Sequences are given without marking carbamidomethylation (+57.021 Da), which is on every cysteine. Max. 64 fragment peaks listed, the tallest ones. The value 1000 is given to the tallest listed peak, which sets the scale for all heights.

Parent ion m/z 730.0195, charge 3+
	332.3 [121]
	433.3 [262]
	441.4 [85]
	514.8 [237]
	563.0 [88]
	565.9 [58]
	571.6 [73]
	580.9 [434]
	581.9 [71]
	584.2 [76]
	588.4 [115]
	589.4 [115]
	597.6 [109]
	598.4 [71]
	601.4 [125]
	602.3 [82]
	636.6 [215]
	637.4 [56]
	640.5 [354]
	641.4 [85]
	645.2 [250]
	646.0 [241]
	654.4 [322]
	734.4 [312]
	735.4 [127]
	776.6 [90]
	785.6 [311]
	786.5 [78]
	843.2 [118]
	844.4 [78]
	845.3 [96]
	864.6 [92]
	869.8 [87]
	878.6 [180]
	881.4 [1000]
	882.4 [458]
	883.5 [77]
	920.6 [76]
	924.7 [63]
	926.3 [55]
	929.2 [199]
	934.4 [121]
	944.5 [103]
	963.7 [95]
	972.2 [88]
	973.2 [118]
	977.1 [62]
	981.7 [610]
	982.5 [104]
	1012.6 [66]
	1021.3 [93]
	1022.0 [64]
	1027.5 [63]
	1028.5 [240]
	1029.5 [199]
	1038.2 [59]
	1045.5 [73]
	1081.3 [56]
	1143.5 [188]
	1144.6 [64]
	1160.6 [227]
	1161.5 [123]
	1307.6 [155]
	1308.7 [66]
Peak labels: {"332.3": "y3 +NAK", "433.3": "y4 +T", "734.4": "y6 +DW", "881.4": "y7 +F", "441.4": "y7^2+", "1028.5": "y8 +F", "1143.5": "y9 +D", "843.2": "y14^2+", "981.7": "y16^2+ +NY", "1038.2": "y17^2+ +L", "944.5": "b8", "1045.5": "b9 +T", "1160.6": "b10 +D", "580.9": "b10^2+", "1307.6": "b11 +F", "654.4": "b11^2+", "785.6": "b13^2+ +FD", "878.6": "b14^2+ +W", "929.2": "b15^2+ +T", "601.4": "y5-H2O", "1027.5": "b9-H2O", "776.6": "b13-H2O^2+", "977.1": "b16-H2O^2+", "1012.6": "b17-H2O^2+", "735.4": "y6 isotope", "882.4": "y7 isotope", "1029.5": "y8 isotope", "1144.6": "y9 isotope", "1161.5": "b10 isotope", "1308.7": "b11 isotope"}
Best hit: LLNYHTTTTDFFDWTNAK 0.99
PTMs: none; Chemical formula: C101H142N24O31; Mass error: +4.3 ppm; Share of listed intensity explained: 63%; Bonds covered: 11 of 17; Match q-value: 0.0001; From protein: Uncharacterized protein (Bd2680, Q6MJT8); Taxon: Bdellovibrio bacteriovorus; Measured neutral mass: 2187.037 Da; Residues the ladder does not order: N3-Y4, H5-T8, N16-K18

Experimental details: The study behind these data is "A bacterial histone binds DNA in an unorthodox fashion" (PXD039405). Sample details: organism: Bdellovibrio bacteriovorus; material: cells; extract: sucrose gradient top fraction (soluble cytosolic proteins); method: LTQ Orbitrap Velos, CID, 120 min stepped gradient. Digested with trypsin. MS2 fragmentation method: CID. Fragment masses are of low resolution, good to about 0.5 m/z.